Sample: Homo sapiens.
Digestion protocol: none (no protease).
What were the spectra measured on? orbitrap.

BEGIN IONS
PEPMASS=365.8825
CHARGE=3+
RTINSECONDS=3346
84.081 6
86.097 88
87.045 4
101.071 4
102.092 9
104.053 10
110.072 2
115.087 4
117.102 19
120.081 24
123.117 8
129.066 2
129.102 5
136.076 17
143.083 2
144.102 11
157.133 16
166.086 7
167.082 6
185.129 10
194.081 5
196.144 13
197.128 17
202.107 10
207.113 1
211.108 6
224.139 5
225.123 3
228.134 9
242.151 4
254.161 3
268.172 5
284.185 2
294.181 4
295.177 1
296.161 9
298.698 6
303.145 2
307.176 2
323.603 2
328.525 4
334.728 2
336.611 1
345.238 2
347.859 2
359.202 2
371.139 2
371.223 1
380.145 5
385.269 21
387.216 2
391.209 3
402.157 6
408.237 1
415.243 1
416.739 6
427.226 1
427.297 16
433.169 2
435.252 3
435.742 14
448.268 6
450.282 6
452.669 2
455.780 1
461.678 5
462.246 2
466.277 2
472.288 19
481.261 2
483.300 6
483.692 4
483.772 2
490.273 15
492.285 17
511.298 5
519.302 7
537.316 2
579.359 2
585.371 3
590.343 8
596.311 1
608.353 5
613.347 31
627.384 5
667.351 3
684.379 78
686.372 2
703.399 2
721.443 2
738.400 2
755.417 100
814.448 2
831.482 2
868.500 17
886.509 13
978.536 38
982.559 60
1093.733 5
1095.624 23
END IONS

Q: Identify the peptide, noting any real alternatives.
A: VQLAAYRKF (99%)

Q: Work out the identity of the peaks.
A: 84.081 [imm. K-NH3] | 86.097 [imm. L/I] | 101.071 [imm. Q] | 115.087 [int AA-CO] | 120.081 [imm. F] | 136.076 [imm. Y] | 143.083 [int AA] | 157.133 [int LA-CO] | 166.086 [y1] | 185.129 [int LA] | 211.108 [b2-NH3] | 228.134 [b2] | 242.151 [int QL] | 294.181 [y2] | 307.176 [y4++] | 391.209 [int AYR] | 448.268 [int YRK] | 450.282 [y3] | 462.246 [int AAYR] | 490.273 [y8-NH3++] | 519.302 [int AYRK] | 596.311 [y4-NH3] | 613.347 [y4] | 667.351 [y5-NH3] | 684.379 [y5] | 738.400 [y6-NH3] | 755.417 [y6] | 868.500 [y7] | 1095.624 [precursor]

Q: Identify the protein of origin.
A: Solute carrier family 25 member 43 (SLC25A43, Q8WUT9), residues 85 to 93.

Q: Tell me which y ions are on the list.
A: y1, y2, y3, y4, y5, y6 and y7.